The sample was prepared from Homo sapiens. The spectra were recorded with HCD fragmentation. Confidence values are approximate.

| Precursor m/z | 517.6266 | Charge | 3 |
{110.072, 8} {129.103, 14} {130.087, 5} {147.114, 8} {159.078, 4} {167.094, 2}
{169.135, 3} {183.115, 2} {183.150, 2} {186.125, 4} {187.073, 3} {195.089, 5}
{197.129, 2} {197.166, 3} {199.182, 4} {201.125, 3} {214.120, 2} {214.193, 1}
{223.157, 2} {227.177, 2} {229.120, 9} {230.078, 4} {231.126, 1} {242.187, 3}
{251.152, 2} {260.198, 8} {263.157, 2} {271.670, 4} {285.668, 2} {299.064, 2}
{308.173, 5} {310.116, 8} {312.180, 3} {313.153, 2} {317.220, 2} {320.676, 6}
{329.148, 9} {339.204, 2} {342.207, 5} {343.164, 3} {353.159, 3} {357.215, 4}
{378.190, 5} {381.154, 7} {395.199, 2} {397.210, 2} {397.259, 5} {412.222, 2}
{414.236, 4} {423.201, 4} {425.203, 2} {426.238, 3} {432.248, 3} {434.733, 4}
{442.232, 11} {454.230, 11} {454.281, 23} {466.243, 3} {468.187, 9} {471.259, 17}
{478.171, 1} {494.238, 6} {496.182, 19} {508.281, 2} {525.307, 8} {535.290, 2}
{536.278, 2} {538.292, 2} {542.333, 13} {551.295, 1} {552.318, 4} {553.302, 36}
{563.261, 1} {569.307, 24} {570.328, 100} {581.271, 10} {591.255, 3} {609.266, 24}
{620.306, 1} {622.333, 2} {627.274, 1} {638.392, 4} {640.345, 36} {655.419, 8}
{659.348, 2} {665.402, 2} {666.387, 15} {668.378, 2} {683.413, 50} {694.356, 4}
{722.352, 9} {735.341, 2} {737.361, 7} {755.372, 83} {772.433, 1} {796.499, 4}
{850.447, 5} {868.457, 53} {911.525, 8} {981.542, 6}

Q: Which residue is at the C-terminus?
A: K, lysine.

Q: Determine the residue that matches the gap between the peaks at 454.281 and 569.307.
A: Difference 115.026, in line with aspartate (D) (residue mass 115.027).

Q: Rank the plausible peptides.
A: KLDNVLLDADGHIK - almost certain

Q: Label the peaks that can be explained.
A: 147.114 (y1+); 260.198 (y2+); 397.259 (y3+); 454.281 (y4+); 569.307 (y5+); 640.345 (y6+); 320.676 (y6++); 755.372 (y7+); 378.190 (y7++); 868.457 (y8+); 434.733 (y8++); 981.542 (y9+); 242.187 (b2+); 357.215 (b3+); 471.259 (b4+); 570.328 (b5+); 285.668 (b5++); 683.413 (b6+); 342.207 (b6++); 796.499 (b7+); 911.525 (b8+); 129.103 (y1-H2O+); 130.087 (y1-NH3+); 551.295 (y5-H2O+); 622.333 (y6-H2O+); 737.361 (y7-H2O+); 850.447 (y8-H2O+); 339.204 (b3-H2O+); 454.230 (b4-NH3+); 552.318 (b5-H2O+); 553.302 (b5-NH3+); 665.402 (b6-H2O+); 666.387 (b6-NH3+); 214.193 (a2+); 542.333 (a5+); 655.419 (a6+); 159.078 (internal-DA-CO); 167.094 (internal-GH-CO); 186.125 (internal-NV-CO); 187.073 (internal-DA); 195.089 (internal-GH); 199.182 (internal-LL-CO); 201.125 (internal-LD-CO); 214.120 (internal-NV); 223.157 (internal-HI-CO); 227.177 (internal-LL); 229.120 (internal-LD); 230.078 (internal-DN); 251.152 (internal-HI); 308.173 (internal-GHI); 310.116 (internal-DGH); 329.148 (internal-DNV); 343.164 (internal-LDN); 381.154 (internal-ADGH); 423.201 (internal-DGHI); 442.232 (internal-LDNV); 110.072 (imm H)

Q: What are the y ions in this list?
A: y1, y2, y3, y4, y5, y6, y7, y8 and y9.